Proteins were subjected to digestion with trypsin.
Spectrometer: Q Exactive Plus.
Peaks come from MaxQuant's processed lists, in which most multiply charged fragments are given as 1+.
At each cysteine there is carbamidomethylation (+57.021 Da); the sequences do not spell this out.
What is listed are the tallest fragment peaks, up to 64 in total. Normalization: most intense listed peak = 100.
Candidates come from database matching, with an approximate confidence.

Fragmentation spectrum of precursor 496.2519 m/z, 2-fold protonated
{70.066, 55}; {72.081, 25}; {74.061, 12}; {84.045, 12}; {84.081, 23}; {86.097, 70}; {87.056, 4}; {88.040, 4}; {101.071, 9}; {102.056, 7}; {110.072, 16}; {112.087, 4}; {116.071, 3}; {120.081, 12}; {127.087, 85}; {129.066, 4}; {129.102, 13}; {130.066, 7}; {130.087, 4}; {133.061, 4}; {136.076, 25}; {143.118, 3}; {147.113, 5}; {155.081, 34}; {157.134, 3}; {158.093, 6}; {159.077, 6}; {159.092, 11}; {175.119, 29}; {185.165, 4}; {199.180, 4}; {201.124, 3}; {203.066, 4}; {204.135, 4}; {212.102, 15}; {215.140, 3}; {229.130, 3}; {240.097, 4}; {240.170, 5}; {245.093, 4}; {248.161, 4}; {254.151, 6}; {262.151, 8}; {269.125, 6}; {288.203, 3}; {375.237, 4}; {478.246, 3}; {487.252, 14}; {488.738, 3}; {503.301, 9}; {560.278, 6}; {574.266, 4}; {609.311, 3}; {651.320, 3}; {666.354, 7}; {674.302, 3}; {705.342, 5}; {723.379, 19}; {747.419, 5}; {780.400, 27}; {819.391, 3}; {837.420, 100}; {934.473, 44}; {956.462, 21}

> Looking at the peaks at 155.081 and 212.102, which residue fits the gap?
It works out to 57.021, which fits glycine (G) (residue mass 57.021).

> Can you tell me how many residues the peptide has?
A total of 10 residues.

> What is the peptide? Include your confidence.
1. GPGGGYQLSR - 0.99

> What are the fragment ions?
175.119: y1
262.151: y2
375.237: y3
666.354: y5
723.379: y6
780.400: y7
837.420: y8
934.473: y9
155.081: b2
212.102: b3
269.125: b4
158.093: y1-NH3
127.087: a2
487.252: precursor-H2O^2+
201.124: internal-LS
70.066: immonium P
84.045: immonium Q-NH3
86.097: immonium L/I
101.071: immonium Q
112.087: immonium R-NH3
136.076: immonium Y

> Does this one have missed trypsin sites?
Zero.